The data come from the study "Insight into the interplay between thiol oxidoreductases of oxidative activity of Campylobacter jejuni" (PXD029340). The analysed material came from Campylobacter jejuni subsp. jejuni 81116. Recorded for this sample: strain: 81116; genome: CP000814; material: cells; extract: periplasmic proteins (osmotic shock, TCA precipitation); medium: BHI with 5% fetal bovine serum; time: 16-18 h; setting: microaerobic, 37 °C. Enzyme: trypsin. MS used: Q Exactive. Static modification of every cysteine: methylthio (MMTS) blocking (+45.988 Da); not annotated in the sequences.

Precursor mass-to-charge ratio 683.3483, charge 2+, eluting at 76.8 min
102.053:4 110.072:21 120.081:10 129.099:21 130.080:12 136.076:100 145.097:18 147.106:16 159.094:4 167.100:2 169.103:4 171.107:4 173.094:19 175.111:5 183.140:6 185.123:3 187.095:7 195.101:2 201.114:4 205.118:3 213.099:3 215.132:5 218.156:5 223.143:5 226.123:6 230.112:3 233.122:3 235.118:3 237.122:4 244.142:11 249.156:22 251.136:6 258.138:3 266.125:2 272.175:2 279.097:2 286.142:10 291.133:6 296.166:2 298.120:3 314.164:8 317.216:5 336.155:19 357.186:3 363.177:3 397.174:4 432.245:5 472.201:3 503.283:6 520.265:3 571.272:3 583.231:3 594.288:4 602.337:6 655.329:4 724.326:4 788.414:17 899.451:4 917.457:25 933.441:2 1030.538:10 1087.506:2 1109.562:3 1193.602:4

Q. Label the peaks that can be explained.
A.
m/z 136.076: imm Y
m/z 145.097: a2
m/z 173.094: b2
m/z 286.142: internal GEV
m/z 317.216: y3
m/z 336.155: b3
m/z 432.245: y4
m/z 503.283: y5
m/z 788.414: y8
m/z 899.451: y9-H2O
m/z 917.457: y9
m/z 1030.538: y10
m/z 1193.602: y11

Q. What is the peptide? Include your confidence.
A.
  TAYIEGEVADVAK | 99%

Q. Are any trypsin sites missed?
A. Count: 0.